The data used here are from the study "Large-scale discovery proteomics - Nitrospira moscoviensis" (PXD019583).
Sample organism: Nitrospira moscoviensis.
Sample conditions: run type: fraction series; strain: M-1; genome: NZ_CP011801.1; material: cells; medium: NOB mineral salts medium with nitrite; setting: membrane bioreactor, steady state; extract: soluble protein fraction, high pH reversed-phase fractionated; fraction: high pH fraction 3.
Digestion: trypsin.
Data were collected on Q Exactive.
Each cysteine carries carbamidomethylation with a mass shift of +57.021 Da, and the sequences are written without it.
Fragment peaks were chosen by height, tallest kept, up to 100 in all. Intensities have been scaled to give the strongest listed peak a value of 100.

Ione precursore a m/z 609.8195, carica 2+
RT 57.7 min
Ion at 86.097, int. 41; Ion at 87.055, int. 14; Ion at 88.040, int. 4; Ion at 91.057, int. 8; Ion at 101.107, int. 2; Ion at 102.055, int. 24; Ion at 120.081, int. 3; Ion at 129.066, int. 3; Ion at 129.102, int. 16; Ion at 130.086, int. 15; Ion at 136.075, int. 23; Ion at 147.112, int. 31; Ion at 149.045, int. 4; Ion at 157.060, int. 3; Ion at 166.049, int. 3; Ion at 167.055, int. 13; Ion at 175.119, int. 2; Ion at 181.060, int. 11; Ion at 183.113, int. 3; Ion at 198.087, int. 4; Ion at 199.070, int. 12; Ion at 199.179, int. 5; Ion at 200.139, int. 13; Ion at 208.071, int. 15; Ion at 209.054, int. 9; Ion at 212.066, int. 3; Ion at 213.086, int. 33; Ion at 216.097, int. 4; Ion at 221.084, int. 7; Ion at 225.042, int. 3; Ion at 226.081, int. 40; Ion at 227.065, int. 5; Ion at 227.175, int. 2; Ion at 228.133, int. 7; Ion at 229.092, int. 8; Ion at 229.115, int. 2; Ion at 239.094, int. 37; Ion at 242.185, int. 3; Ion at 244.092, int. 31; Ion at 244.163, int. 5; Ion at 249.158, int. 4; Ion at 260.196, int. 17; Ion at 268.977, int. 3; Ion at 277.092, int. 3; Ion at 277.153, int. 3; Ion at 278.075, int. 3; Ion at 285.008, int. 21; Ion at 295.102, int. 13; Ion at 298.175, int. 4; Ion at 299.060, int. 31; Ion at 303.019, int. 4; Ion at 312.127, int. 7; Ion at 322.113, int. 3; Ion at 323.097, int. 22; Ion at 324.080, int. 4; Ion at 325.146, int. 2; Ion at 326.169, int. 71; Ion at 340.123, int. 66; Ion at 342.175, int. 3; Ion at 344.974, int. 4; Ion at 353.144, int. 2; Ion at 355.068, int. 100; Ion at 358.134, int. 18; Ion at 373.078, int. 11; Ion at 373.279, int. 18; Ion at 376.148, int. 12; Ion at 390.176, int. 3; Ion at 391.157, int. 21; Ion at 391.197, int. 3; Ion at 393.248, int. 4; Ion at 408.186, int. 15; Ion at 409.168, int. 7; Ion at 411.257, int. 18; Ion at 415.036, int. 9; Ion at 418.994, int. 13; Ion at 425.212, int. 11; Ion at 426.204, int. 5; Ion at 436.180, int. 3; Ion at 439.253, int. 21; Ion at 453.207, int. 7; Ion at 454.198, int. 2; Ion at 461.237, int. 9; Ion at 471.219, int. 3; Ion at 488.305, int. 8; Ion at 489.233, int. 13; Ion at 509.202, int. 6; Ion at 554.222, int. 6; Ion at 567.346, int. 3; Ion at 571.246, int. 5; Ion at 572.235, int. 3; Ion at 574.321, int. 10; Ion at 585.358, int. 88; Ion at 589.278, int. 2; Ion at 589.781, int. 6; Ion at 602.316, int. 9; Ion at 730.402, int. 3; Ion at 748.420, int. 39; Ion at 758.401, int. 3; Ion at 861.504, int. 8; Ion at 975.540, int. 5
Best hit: ENNLYPDLIK, high
Modifications: none; Matched intensity: 51%; Backbone bonds with an ion: 8 of 9; Source protein: Methyltransferase FkbM domain-containing protein (NITMOv2_3503, A0A0K2GG09); Position in protein: 156-165; Protein's organism: Nitrospira moscoviensis; Neutral mass: 1217.624 Da
Marked peaks: 585.358 [y(5)] | 326.169 [int PDL] | 340.123 [b(3)-H2O] | 86.097 [immonium L/I] | 226.081 [b(2)-H2O] | 748.420 [y(6)] | 244.092 [b(2)] | 147.112 [y(1)] | 102.055 [a(1)] | 136.075 [immonium Y] | 439.253 [int PDLI] | 373.279 [y(3)] | 358.134 [b(3)] | 260.196 [y(2)] | 129.102 [y(1)-H2O] | 130.086 [y(1)-NH3] | 87.055 [immonium N] | 489.233 [int LYPD] | 376.148 [int YPD] | 488.305 [y(4)] | 861.504 [y(7)] | 453.207 [b(4)-H2O] | 227.065 [b(2)-NH3] | 975.540 [y(8)] | 216.097 [a(2)] | 88.040 [immonium D] | 567.346 [y(5)-H2O] | 471.219 [b(4)] | 342.175 [int NNL] | 391.197 [int NLY] | 242.185 [y(2)-H2O] | 101.107 [immonium K]